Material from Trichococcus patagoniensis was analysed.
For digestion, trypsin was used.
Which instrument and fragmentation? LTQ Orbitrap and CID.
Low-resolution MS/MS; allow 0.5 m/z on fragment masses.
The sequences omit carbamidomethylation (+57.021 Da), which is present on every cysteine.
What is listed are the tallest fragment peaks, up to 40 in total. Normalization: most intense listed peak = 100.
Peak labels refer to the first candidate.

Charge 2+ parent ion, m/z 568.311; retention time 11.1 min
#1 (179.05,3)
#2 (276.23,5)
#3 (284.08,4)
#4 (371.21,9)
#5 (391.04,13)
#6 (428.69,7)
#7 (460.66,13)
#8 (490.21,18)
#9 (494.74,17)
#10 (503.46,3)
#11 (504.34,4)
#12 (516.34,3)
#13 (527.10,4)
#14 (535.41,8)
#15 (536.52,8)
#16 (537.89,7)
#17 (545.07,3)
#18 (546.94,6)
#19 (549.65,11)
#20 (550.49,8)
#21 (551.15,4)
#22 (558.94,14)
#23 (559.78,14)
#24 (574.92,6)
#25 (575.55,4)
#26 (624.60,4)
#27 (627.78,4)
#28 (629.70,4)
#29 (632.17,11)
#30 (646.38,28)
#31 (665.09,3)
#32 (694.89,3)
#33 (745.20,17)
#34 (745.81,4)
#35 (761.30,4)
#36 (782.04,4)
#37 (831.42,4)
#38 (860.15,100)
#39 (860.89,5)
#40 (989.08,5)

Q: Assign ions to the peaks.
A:
646.38 → y7
745.20 → y8 +V
860.15 → y9 +D
494.74 → y10^2 +K
391.04 → b3 +FKD
490.21 → b4 +V
632.17 → b6 +AA
831.42 → b8 +AQ
558.94 → p-H2O^2

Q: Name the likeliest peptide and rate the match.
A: FKDVAAAQGTK
Match confidence: very strong, 99%

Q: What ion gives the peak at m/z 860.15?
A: m/z 860.15 is identified as y9, representing the last 9 residues (DVAAAQGTK), charge 1+.

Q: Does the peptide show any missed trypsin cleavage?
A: 1, after K2.